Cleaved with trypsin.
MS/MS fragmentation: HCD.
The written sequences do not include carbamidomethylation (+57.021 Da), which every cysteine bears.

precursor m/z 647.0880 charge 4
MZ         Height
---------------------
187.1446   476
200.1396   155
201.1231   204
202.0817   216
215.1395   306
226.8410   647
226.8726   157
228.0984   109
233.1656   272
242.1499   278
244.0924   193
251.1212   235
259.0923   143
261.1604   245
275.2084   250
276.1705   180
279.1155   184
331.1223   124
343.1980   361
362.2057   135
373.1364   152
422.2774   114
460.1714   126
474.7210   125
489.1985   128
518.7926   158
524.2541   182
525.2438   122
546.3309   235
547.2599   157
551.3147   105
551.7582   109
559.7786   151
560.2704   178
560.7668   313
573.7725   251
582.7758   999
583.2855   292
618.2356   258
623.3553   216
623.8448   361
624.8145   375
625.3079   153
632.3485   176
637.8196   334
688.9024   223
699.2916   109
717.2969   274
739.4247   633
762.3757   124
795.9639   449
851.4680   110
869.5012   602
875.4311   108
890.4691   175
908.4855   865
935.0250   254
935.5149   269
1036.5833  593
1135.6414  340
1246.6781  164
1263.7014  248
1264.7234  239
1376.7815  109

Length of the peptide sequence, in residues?
The peptide is 23 residues long.

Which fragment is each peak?
int. LT-28: 187.1446
int. SN: 202.0817
int. LT: 215.1395
b3-18: 228.0984
int. FL-28: 233.1656
int. IQ: 242.1499
int. NE: 244.0924
int. MF-28: 251.1212
int. EE: 259.0923
int. FL: 261.1604
y2: 275.2084
int. FK: 276.1705
int. MF: 279.1155
int. TIQ: 343.1980
int. FLT: 362.2057
int. NEE: 373.1364
y3: 422.2774
int. SNEE: 460.1714
b5: 489.1985
y9^2: 518.7926
y4: 551.3147
b6: 618.2356
y11-18^2: 623.3553
y11-17^2: 623.8448
y11^2: 632.3485
y12^2: 688.9024
b7-18: 699.2916
b7: 717.2969
y13^2: 739.4247
y14^2: 795.9639
y7: 851.4680
y15^2: 869.5012
y8-18: 890.4691
y8: 908.4855
y16^2: 935.0250
y9: 1036.5833
y10: 1135.6414
y11-17: 1246.6781
y11: 1263.7014
y12: 1376.7815

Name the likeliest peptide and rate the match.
{"ASSNEEVMFLTIQVKGATQEFKK": 0.99}

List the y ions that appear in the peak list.
y2, y3, y4, y7, y8, y9, y10, y11, y12, y13, y14, y15 and y16.

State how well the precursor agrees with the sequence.
Against the calculated m/z of 647.0874, the error is +0.9 ppm.

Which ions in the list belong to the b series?
b5, b6 and b7.